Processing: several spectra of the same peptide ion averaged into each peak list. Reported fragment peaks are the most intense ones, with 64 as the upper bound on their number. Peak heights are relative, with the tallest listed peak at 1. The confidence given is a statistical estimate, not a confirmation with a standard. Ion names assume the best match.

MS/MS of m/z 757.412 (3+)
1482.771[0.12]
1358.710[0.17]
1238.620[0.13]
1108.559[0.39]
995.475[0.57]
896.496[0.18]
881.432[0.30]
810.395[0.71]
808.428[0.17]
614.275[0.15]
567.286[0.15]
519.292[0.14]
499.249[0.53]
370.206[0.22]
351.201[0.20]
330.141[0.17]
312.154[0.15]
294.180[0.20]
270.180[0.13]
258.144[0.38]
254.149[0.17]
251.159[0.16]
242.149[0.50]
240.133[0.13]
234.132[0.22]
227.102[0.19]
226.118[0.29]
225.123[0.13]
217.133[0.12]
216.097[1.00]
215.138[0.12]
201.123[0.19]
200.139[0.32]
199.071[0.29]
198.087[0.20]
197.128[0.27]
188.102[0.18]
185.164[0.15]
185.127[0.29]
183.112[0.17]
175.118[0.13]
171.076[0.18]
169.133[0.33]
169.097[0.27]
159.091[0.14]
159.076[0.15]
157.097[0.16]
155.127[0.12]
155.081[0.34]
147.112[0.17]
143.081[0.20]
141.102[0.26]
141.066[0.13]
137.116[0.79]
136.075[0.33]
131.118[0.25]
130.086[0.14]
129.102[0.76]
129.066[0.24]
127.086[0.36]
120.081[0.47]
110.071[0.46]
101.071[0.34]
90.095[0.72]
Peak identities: 101.071 (immonium Q); 185.127 (y1); 188.102 (a2); 198.087 (b2-H2O); 199.071 (b2-NH3); 216.097 (b2); 225.123 (y2-NH3); 240.133 (internal TGV-H2O); 242.149 (y2); 258.144 (internal TGV); 270.180 (internal GVI); 312.154 (internal PVD); 330.141 (b3); 370.206 (y3); 499.249 (y4); 614.275 (y5); 810.395 (y7); 881.432 (y8); 995.475 (y9); 1108.559 (y10); 1358.710 (y12)
Peptide candidates:
1. NTNITGVIVNK[Label:13C(6)15N(2)]LNAPVDEQGR[Label:13C(6)15N(4)] [0.99]
Chemical formula: C83[13C]12H162N24[15N]6O33; Intensity explained: 39%; Species: Escherichia coli

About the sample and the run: Origin (species): Escherichia coli. Dissociation method: HCD.